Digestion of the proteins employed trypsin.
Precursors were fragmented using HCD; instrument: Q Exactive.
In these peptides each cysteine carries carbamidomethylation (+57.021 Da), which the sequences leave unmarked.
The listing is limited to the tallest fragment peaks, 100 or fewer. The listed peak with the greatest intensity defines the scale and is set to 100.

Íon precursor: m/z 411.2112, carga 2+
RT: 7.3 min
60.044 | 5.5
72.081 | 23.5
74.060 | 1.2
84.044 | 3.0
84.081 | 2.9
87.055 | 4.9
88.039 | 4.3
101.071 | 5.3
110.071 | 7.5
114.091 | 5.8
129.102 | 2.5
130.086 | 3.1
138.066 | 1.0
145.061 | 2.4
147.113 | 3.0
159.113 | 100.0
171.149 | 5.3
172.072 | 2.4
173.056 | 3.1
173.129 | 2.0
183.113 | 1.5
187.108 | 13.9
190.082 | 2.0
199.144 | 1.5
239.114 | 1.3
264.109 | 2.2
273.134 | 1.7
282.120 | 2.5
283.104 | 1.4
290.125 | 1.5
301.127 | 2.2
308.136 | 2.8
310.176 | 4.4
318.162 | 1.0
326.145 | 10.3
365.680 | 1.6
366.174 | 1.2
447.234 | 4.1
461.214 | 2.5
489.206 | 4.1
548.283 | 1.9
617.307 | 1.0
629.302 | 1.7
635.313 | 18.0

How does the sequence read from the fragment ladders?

With a charge of 2+, the precursor at m/z 411.2112 amounts to 820.408 Da as a neutral molecule.

From a start of water plus a proton (19.018), the y ions read from the C-terminal end:
y1 147.113: +128.095 = K
y2 310.176: +163.063 = Y
y3 447.234: +137.058 = H
y4 548.283: +101.049 = T
y5 635.313: +87.030 = S
Final y -> MH+: 186.10 = possibly S + V

The steps fix <186.10>STHYK, where a mass stands for residues that they leave open.

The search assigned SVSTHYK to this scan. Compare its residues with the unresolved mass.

186.10 = SV (calculated 186.100)
The whole peptide comes to 820.408 Da, against 820.408 measured.

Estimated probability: 99%
Labelled peaks:
mz,ion
147.113,y1
310.176,y2
447.234,y3
548.283,y4
635.313,y5
318.162,y5^2
187.108,b2
129.102,y1-H2O
130.086,y1-NH3
617.307,y5-H2O
60.044,a1
159.113,a2
239.114,internal TH
273.134,internal HY-CO
301.127,internal HY
308.136,internal STH-H2O
326.145,internal STH
489.206,internal STHY
72.081,V immonium
74.060,T immonium
84.081,K-NH3 immonium
110.071,H immonium